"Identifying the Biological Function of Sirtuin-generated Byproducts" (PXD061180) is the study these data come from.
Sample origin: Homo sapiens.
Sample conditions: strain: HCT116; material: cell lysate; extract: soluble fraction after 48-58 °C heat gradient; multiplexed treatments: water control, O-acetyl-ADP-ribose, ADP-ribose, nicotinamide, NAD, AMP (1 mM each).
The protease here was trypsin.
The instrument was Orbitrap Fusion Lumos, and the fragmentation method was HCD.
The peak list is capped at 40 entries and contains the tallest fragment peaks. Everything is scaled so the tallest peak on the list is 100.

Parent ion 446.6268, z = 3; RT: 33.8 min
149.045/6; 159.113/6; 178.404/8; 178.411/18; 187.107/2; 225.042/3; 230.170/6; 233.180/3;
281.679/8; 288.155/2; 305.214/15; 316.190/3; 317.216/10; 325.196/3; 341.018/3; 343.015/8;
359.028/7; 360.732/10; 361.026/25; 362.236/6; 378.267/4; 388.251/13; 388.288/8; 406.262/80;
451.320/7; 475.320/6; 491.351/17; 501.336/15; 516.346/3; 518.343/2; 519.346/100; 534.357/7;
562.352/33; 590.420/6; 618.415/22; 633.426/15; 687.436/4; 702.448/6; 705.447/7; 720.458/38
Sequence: [TMTpro]-TLVSVT[Dehydrated]K[TMTpro]
Probability correct: 90%
Modifications: a TMTpro tag on the N-terminus, dehydration on T6 and a TMTpro tag on K7
Chemical formula: C49[13C]14H110N10[15N]4O16
Precursor error: +0.8 ppm
Intensity explained: 69%
Cleavages seen: 6 of 6
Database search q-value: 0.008
Neutral mass: 1336.859 Da
Matched peaks:
149.045/6 "?"; 159.113/6 "VS-CO internal"; 178.404/8 "?"; 178.411/18 "?"; 187.107/2 "VS internal"; 225.042/3 "?"; 230.170/6 "?"; 233.180/3 "?";
281.679/8 "?"; 288.155/2 "?"; 305.214/15 "cleaved tag"; 316.190/3 "?"; 317.216/10 "y3^2"; 325.196/3 "?"; 341.018/3 "?"; 343.015/8 "?";
359.028/7 "?"; 360.732/10 "y4^2"; 361.026/25 "?"; 362.236/6 "?"; 378.267/4 "a1"; 388.251/13 "?"; 388.288/8 "?"; 406.262/80 "b1";
451.320/7 "y1"; 475.320/6 "?"; 491.351/17 "a2"; 501.336/15 "b2-H2O"; 516.346/3 "y2-H2O"; 518.343/2 "?"; 519.346/100 "b2"; 534.357/7 "y2";
562.352/33 "?"; 590.420/6 "a3"; 618.415/22 "b3"; 633.426/15 "y3"; 687.436/4 "b4-H2O"; 702.448/6 "y4-H2O"; 705.447/7 "b4"; 720.458/38 "y4"